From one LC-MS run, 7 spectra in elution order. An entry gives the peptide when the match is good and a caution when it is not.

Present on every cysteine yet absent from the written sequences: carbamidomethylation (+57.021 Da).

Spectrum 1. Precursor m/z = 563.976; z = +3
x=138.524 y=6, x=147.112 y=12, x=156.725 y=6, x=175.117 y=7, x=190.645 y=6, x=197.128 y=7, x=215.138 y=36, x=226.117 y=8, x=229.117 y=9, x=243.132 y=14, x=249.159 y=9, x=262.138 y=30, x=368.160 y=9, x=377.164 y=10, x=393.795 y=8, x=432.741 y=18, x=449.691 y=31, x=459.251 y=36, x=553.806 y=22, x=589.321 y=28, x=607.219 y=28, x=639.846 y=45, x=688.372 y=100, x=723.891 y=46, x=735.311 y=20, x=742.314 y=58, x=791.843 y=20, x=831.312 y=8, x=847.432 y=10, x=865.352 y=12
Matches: {"EIAPTAIEPNPRQPR via the M+1 peak": "99%"}
Explained peaks: y1 175.12, a2 215.14, QP internal 226.12, b2 243.13, y7 2+ 432.74, y12 3+ 459.25, y9 2+ 553.81, y10 2+ 589.32, y11 2+ 639.85, y12 2+ 688.37, y13 2+ 723.89

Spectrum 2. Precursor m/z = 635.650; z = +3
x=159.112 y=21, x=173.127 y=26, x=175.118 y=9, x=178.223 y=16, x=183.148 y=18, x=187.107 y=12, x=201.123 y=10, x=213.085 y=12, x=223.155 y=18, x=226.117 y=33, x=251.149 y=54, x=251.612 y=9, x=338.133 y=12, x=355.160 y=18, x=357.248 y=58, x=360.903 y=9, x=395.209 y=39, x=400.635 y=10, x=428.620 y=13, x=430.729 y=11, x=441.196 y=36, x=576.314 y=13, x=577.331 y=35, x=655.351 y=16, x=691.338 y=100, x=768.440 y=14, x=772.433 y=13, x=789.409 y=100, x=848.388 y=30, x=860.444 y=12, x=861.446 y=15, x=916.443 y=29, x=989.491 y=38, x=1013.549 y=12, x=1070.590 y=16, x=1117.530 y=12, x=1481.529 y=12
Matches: {"HLPLDDPQEAPDGYPIK": "99%"}
Explained peaks: DP internal 213.09, a2 223.16, PQ internal 226.12, b2 251.15, PQE internal 355.16, y3 357.25, y7 2+ 395.21, y8 2+ 430.73, PLDD internal 441.20, b5 576.31, y5 577.33, b6 691.34, y7 789.41, y8 860.44, b8 916.44, y9 989.49

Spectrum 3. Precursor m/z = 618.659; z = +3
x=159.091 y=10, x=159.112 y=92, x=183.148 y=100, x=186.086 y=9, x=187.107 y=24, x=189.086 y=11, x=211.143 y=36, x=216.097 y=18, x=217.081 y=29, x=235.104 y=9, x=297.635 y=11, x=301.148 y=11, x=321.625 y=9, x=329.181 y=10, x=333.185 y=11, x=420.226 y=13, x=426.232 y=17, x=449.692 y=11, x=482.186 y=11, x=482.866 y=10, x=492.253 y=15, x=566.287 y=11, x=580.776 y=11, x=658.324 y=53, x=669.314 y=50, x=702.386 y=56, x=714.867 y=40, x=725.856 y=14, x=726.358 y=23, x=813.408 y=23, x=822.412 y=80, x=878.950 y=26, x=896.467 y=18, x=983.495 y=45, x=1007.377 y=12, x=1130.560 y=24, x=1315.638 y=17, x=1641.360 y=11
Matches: {"PLSQLGQFSGHGAQLSAR": "99%"}
Explained peaks: a2 183.15, GQ internal 186.09, b2 211.14, SQ internal 216.10, FS internal 235.10, LSQ internal 329.18, y3 333.19, y8 2+ 420.23, b4 426.23, y10 2+ 492.25, y13 2+ 658.32, y7 702.39, y14 2+ 714.87, y16-H2O 2+ 813.41, y16 2+ 822.41, y17 2+ 878.95, y9 896.47, y10 983.50, y11 1130.56, y13 1315.64

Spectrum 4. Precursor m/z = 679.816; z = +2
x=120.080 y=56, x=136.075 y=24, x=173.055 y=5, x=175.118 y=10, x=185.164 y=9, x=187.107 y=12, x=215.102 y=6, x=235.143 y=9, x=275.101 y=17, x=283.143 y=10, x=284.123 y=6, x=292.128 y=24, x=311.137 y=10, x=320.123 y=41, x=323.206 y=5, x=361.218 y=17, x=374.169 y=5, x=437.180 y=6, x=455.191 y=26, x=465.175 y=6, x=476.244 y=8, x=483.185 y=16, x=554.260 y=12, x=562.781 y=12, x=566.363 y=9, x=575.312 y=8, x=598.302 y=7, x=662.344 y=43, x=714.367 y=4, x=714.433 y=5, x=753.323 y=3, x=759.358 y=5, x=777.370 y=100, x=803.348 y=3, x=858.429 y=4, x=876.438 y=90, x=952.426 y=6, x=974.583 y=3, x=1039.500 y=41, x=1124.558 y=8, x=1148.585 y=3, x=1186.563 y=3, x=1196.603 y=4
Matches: {"N[+0.9840]GFYVDSVDSVR": "98%"}
Explained peaks: F immonium 120.08, Y immonium 136.08, b2 173.06, y1 175.12, SV internal 187.11, VD internal 215.10, FY-CO internal 283.14, a3 292.13, FY internal 311.14, b3 320.12, y3 361.22, a4 455.19, b4-H2O 465.18, y4 476.24, b4 483.19, y5 575.31, y6 662.34, y7-H2O 759.36, y7 777.37, y8-H2O 858.43, y8 876.44, y9 1039.50, y10 1186.56

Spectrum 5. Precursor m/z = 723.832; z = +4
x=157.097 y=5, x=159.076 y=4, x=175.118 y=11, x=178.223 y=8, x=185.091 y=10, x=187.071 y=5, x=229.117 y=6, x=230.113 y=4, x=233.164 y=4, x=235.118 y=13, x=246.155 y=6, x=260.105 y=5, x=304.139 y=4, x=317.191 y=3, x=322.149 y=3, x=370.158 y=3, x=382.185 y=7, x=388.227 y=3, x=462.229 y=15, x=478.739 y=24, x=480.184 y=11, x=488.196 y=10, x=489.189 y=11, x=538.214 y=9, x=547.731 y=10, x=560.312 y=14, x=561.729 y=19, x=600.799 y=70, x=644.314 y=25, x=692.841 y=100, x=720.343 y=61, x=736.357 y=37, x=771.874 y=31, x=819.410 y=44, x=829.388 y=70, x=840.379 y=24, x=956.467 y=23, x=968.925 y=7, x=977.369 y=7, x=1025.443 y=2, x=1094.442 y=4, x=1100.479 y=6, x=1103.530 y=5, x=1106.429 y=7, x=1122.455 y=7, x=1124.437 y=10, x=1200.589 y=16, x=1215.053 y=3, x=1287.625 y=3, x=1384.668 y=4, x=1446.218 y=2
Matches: {"AASPHSLCEFIDASPSPFHVCATAAAR plus a sodium ion in place of a proton (+21.982 Da), site not determined": "90%"}
Explained peaks: SP-CO internal 157.10, AS internal 159.08, y1 175.12, SP internal 185.09, DA internal 187.07, ID internal 229.12, b3 230.11, PH internal 235.12, y2 246.16, VC internal 260.11, SPH-H2O internal 304.14, y3 317.19, SPH internal 322.15, PFH internal 382.19, y4 388.23, y13 3+ 462.23, y9 2+ 478.74, b9 2+ 488.20, y6 560.31, b10 2+ 561.73, y11 2+ 600.80, y12 2+ 644.31, y13 2+ 692.84, y7 720.34, y14 2+ 736.36, y15 2+ 771.87, y8 819.41, y16 2+ 829.39, y9 956.47, b18 2+ 968.93, y10 1103.53, b10 1122.46, y11 1200.59, y22 2+ 1215.05, y12 1287.63, y13 1384.67

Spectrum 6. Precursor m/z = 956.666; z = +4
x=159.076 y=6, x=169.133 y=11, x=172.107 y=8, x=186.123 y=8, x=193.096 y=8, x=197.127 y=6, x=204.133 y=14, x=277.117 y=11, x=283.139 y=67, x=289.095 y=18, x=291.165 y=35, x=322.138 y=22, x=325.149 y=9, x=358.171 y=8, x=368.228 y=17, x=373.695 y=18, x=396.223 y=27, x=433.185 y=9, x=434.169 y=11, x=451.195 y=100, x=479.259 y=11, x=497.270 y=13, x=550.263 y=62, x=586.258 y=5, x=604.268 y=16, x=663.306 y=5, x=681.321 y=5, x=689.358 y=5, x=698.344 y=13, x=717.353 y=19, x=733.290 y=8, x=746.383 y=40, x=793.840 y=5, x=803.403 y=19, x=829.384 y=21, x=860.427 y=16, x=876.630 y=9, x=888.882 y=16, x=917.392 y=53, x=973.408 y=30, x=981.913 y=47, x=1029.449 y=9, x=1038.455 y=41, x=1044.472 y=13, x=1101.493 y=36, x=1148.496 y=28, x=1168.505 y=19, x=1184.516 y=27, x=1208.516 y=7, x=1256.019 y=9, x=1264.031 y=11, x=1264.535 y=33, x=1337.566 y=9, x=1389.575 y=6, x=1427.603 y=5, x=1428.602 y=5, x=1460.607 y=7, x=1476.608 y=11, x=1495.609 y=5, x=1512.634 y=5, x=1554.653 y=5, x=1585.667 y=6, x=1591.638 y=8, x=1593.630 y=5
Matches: {"SAYPGQITSNMFCAGYLEGGKDSCQGD[-18.0106]SGGPVVCSGK": "45%", "SAYPGQITSNMFCAGYLEGGKDSCQGDS[-18.0106]GGPVVCSGK": "45%"}
Explained peaks under the best match: b2 159.08, PV-CO internal 169.13, y2-H2O 186.12, PV internal 197.13, y2 204.13, PGQ internal 283.14, CQ internal 289.10, y3 291.17, b3 322.14, GGKD internal 358.17, y7 2+ 373.70, PGQI internal 396.22, y4-H2O 433.19, y4-NH3 434.17, y4 451.20, PGQIT internal 497.27, y5 550.26, b6-H2O 586.26, b6 604.27, a7 689.36, b7 717.35, y7 746.38, y8 803.40, y9 860.43, y18 2+ 888.88, y19 2+ 917.39, y20-NH3 2+ 973.41, y20 2+ 981.91, y21-H2O 2+ 1029.45, y21 2+ 1038.46, y11 1044.47, y12 1101.49, y23 2+ 1148.50, y25 2+ 1264.03, y26 2+ 1337.57, y14 1389.58, y15 1476.61, b15 1585.67, y16 1591.64

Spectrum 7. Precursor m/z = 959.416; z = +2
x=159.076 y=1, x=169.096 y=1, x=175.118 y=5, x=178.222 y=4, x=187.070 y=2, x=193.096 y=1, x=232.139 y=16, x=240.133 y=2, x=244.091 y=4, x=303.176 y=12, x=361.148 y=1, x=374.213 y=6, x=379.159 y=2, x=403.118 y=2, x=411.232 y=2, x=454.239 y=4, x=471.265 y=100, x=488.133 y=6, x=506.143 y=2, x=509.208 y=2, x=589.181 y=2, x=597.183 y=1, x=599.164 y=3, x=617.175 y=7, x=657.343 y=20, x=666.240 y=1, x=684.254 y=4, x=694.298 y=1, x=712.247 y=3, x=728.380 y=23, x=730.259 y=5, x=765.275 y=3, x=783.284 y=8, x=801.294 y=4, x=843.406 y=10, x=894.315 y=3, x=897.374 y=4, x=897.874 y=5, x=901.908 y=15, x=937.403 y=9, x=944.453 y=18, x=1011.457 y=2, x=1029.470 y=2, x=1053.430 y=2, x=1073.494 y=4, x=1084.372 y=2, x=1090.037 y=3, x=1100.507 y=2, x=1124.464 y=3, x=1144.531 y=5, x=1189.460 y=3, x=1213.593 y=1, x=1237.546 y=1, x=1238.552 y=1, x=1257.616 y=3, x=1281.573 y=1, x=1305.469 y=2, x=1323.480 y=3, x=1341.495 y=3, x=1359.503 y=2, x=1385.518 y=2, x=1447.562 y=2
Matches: {"DAGYTELAETDAWPAAGR plus an aluminium ion in place of three protons (+23.958 Da), site not determined": "90%"}
Explained peaks: a2 159.08, PA internal 169.10, y1 175.12, b2 187.07, y2 232.14, PAA internal 240.13, b3 244.09, y3 303.18, y4 374.21, y5-NH3 454.24, y5 471.27, y6 657.34, y7 728.38, y8 843.41, y9 944.45, y10 1073.49, y11 1144.53, y12 1257.62, b13 1447.56

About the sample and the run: The sample analysed here came from Mycolicibacterium smegmatis. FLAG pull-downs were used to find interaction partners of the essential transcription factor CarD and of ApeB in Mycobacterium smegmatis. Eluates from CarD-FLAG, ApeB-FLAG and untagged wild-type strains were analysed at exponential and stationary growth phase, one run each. Recorded for this sample: material: cells; genotype: ApeB-FLAG; treatment: anhydrotetracycline induction; dose: 10 ng/mL anhydrotetracycline; time: stationary phase (24 h); medium: Middlebrook 7H9 with 0.2% glycerol and 0.05% Tween 80; extract: anti-FLAG immunoprecipitation eluate. enzyme=trypsin. The spectra come from Orbitrap Fusion Lumos, and fragmentation was by HCD.